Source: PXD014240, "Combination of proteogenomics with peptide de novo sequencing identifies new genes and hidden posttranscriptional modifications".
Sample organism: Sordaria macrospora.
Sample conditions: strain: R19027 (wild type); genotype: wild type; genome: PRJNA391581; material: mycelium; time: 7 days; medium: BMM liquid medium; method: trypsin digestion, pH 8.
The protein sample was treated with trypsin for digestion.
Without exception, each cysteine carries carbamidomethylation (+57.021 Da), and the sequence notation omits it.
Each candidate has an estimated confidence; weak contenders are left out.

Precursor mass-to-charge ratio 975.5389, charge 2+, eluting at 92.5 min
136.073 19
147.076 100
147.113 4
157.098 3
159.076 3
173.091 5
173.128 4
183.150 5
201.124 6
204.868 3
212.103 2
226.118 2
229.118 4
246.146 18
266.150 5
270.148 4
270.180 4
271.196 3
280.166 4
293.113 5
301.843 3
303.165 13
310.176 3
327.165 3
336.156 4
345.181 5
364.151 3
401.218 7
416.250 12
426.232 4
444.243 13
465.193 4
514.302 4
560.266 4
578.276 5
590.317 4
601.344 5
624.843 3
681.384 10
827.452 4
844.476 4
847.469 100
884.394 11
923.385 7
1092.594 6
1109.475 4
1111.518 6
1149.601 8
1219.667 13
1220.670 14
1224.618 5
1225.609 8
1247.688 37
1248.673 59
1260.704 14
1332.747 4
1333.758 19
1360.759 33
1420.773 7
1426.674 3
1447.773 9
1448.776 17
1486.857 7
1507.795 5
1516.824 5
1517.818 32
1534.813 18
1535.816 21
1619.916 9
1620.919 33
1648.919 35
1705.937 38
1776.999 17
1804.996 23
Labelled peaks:
b7 847.469
y1 147.076
b11 1247.688
b12 1360.759
b14-NH3 1517.818
b14 M+1 1535.816
imm. Y 136.073
y2 246.146
b14 1534.813
y3 303.165
y4 416.250
b13 1447.773
int. PFGV 401.218
int. IS 201.124
b2 173.091
int. YE 293.113
b5 578.276
b14-H2O 1516.824
b3 336.156
y6 590.317
b4 465.193
int. GVI 270.180
int. IS-CO 173.128
int. PFGVI 514.302
b5-H2O 560.266
y2-NH3 229.118
int. AYE 364.151
int. GV 157.098
Hits:
  TAYELLRPFGVISSIGVQ (99%)
Modified residues: none
Molecular formula: C90H144N22O26
Calculated monoisotopic mass: 1949.0622 Da
Precursor error: +0.5 ppm
Matched intensity: 51%
From protein: S-(Hydroxymethyl)glutathione dehydrogenase (SMACR_00118, A0A8S8ZQR7)
Location: 280-297
Neutral mass: 1949.063 Da
Order taken from the database: T1-A2, L6-R7, P8-V11